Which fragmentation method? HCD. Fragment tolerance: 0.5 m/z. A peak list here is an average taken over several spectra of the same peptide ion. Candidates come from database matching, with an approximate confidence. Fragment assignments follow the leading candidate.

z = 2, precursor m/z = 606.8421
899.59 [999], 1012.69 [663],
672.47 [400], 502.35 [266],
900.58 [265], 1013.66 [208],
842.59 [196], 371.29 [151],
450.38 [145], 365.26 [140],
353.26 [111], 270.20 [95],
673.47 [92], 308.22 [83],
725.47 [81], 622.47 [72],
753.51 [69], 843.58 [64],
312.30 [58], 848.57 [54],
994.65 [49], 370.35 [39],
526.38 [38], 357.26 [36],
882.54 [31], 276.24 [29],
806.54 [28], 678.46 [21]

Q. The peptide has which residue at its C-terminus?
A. Lysine, symbol K.

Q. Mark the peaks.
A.
y(9)	899.59
y(10)	1012.69
y(6)	672.47
y(4)	502.35
y(9) isotope	900.58
y(10) isotope	1013.66
y(8)	842.59
b(4)	371.29
y(9)^2+	450.38
y(3)	365.26
b(4)-H2O	353.26
y(6) isotope	673.47
y(7)-H2O	725.47
y(8) isotope	843.58
b(9)	848.57
y(10)-H2O	994.65
y(9)-NH3	882.54

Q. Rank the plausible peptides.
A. SILGVAGLHSMK (0.99)

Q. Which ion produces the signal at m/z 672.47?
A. The ion y(6) accounts for m/z 672.47: the last 6 residues (GLHSMK), charge 1+.

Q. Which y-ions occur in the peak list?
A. y3, y4, y6, y8, y9 and y10.

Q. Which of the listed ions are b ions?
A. b4 and b9.